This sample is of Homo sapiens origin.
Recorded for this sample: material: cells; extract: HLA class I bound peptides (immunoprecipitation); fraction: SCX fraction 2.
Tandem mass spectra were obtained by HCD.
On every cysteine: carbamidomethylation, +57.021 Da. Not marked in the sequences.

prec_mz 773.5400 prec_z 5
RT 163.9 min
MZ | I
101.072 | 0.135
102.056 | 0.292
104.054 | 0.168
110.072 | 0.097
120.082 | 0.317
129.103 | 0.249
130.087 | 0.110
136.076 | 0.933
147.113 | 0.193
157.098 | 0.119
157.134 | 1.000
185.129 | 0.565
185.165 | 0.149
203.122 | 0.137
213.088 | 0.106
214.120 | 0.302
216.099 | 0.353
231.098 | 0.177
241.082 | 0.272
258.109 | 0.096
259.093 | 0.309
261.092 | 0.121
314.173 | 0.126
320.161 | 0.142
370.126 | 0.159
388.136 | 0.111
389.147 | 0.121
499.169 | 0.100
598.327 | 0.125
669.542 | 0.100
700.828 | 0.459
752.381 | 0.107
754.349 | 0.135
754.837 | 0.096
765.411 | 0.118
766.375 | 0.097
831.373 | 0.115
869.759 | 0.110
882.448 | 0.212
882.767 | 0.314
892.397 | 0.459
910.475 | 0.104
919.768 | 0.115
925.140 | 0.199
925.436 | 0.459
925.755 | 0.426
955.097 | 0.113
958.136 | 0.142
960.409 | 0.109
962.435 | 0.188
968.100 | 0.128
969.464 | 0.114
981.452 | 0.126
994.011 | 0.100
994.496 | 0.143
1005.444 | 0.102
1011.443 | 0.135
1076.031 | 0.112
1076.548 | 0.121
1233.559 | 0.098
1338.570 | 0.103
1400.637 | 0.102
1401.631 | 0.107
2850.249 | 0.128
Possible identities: {"ALEEEEMEQVGQAEHLEEEHDPSPEEQDREWK as its M+1 isotope": "55%"}
Matched peaks: 147.113 y1; 700.828 y11++; 892.397 y22+++; 968.100 y24+++; 185.129 b2; 314.173 b3; 129.103 y1-H2O; 130.087 y1-NH3; 157.134 a2; 370.126 EEE-H2O internal; 388.136 EEE internal; 101.072 Q immonium; 102.056 E immonium; 104.054 M immonium; 110.072 H immonium